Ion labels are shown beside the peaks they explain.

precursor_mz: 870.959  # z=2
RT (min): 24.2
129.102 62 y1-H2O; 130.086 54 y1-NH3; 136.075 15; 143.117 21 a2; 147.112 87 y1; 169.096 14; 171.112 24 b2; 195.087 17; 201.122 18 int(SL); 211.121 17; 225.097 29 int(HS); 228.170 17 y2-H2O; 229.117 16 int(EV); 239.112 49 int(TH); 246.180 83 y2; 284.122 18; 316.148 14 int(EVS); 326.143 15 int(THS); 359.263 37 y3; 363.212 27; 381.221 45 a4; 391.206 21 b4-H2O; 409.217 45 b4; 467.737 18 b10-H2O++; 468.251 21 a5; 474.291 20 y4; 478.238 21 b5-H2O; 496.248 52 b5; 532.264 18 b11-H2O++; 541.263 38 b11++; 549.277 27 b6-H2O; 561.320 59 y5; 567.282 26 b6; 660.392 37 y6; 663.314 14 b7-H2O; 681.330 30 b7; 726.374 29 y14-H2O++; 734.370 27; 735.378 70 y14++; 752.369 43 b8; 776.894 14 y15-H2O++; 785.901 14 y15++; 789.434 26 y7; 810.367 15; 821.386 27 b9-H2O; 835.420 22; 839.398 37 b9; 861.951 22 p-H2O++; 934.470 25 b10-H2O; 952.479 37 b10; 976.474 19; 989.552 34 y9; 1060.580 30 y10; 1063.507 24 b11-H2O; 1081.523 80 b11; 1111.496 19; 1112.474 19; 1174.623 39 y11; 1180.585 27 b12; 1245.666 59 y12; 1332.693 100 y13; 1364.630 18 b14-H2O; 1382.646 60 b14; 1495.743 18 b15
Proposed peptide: GLTHSANASLEVSDIVK, 0.99
Share of listed intensity explained: 89% | Bonds covered: 15 of 16 | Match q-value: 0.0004 | Measured neutral mass: 1739.903 Da

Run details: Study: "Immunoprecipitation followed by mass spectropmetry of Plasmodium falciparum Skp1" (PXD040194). Organism: Plasmodium falciparum 3D7. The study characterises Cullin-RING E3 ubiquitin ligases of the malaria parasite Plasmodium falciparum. The proteins underwent trypsin digestion. Peptides were fragmented with HCD and the spectra were recorded on Q Exactive HF.